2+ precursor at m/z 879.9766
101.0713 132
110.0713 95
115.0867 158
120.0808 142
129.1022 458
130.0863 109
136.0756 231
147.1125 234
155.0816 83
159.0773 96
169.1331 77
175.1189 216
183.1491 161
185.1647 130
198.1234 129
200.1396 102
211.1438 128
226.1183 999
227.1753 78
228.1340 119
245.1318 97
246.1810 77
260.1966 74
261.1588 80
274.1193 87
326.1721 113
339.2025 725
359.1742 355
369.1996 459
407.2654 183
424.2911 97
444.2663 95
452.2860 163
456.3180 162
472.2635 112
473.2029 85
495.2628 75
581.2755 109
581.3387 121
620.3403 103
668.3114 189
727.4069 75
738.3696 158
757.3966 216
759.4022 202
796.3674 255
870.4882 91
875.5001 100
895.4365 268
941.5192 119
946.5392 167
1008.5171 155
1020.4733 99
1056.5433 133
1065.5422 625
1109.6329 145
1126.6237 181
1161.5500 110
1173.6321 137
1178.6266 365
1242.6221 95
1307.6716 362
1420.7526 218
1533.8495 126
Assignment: PQLLELGLVQSPDGHR, probability 0.99
Chemical formula: C77H127N23O24
Monoisotopic mass: 1757.9424 Da
Mass error: -2.2 ppm
Matched intensity: 51%
Bond coverage: 12 of 15
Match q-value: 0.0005
From protein: BPI fold-containing family A member 1 (BPIFA1, Q9NP55)
Residues: 113-128
Precursor neutral mass: 1757.939 Da
Specificity: one end was not made by the enzyme
Fragment assignments: 226.1183 is b2; 339.2025 is b3; 1065.5422 is y10; 369.1996 is y3; 1178.6266 is y11; 1307.6716 is y12; 895.4365 is y8; 796.3674 is y7; 1420.7526 is y13; 175.1189 is y1; 668.3114 is y6; 452.2860 is b4; 1008.5171 is y9; 101.0713 is immonium Q; 198.1234 is a2; 1533.8495 is y14; 228.1340 is internal VQ; 581.2755 is y5; 200.1396 is internal VQ-CO; 424.2911 is a4; 110.0713 is immonium H; 227.1753 is internal LL

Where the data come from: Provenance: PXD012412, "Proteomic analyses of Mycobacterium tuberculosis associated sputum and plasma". Organisms in this study: Mycobacterium tuberculosis and Homo sapiens. Experimental condition: extract: FASP tryptic digest. Proteolysis was carried out with trypsin. Fragment spectra were generated by HCD and measured on Q Exactive.